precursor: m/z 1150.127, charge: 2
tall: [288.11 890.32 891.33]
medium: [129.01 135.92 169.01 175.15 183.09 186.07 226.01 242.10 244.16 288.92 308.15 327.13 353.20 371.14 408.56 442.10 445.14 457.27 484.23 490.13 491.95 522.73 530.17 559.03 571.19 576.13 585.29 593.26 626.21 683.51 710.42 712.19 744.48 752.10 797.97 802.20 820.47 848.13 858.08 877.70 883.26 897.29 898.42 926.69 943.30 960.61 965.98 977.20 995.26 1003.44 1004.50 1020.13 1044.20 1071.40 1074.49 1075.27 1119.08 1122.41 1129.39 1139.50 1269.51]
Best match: VITGITFDALGHAIPGGLYDIR (prob. 0.90)
Molecular formula: C106H167N27O30
Calculated mass: 2298.2372 Da
Bond coverage: 9 of 21
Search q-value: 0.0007
Residues whose order the peaks leave open: V1-I2, T3-G4, F7-H12, P15-D20
Fragment matches: y8 (890.32) | y2 (288.11) | y8 13C (891.33) | b6 (585.29) | imm. Y (135.92) | y1 (175.15) | y10 (1074.49) | b5 (484.23) | y9 (1003.44) | y20^2 (1044.20) | y16^2 (858.08) | b4 (371.14) | y9 13C (1004.50) | b4-H2O (353.20)

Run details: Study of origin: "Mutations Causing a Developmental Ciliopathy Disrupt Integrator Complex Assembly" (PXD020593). Species in the dataset: Drosophila melanogaster and Homo sapiens. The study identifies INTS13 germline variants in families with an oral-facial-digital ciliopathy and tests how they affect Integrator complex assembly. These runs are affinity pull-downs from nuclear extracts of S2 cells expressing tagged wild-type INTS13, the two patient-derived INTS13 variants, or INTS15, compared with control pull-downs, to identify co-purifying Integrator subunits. Protease for the digest: trypsin. Spectra were acquired on Orbitrap Fusion. Fragment tolerance: 0.5 m/z.